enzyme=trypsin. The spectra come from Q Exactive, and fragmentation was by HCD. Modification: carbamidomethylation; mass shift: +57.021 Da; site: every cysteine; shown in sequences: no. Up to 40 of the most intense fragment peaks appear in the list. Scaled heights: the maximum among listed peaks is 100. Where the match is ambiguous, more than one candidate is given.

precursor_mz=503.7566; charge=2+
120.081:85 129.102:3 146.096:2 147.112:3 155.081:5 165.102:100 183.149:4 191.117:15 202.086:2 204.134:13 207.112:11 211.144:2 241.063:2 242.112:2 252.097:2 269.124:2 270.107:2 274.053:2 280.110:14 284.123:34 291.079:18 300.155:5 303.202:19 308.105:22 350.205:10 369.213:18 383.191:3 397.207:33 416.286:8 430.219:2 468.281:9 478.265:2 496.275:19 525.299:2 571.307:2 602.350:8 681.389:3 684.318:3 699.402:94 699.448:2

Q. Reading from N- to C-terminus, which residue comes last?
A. That is lysine (K).

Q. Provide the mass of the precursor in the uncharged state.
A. The calculation (m/z − 1.00728) × 2 returns 1005.499 Da.

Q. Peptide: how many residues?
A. It contains 9 residues.

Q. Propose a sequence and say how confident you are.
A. FCPGEIVGK
Probability correct: 0.99

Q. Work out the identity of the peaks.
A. {"147.112": "y1", "204.134": "y2", "303.202": "y3", "416.286": "y4", "602.350": "y6", "699.402": "y7", "350.205": "y7²⁺", "430.219": "y8²⁺", "308.105": "b2", "129.102": "y1-H2O", "681.389": "y7-H2O", "280.110": "a2", "155.081": "PG internal", "284.123": "PGE internal", "300.155": "GEI internal", "397.207": "PGEI internal", "496.275": "PGEIV internal", "120.081": "F immonium"}

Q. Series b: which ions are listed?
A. b2.